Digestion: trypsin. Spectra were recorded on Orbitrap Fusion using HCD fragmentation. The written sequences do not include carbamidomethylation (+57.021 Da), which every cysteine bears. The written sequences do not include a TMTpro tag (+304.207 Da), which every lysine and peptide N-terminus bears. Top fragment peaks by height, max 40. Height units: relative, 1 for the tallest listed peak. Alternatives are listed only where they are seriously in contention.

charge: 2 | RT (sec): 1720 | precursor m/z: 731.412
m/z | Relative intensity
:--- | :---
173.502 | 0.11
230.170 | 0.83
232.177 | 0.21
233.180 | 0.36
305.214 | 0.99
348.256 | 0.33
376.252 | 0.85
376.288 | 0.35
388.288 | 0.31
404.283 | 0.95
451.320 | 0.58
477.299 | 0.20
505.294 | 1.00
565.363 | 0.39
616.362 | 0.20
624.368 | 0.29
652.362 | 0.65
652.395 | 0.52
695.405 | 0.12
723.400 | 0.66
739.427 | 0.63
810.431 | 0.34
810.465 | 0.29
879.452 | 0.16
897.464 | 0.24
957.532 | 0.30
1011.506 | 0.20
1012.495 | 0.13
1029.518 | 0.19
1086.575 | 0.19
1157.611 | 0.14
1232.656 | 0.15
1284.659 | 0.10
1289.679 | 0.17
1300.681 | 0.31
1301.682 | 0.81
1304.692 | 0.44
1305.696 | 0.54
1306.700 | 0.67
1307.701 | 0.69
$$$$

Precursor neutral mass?
Computed: 1460.809 Da. Method: (m/z − 1.00728) × 2.

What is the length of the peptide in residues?
The peptide has 8 residues.

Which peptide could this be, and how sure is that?
AEFASSNK
Reliability: firm, 99%

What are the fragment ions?
y1+ at 451.320, y2+ at 565.363, y3+ at 652.395, y4+ at 739.427, y5+ at 810.465, y6+ at 957.532, y7+ at 1086.575, b1+ at 376.252, b2+ at 505.294, b3+ at 652.362, b4+ at 723.400, b5+ at 810.431, b6+ at 897.464, b7+ at 1011.506, b6-H2O+ at 879.452, a1+ at 348.256, a2+ at 477.299, a3+ at 624.368, a4+ at 695.405, cleaved tag at 305.214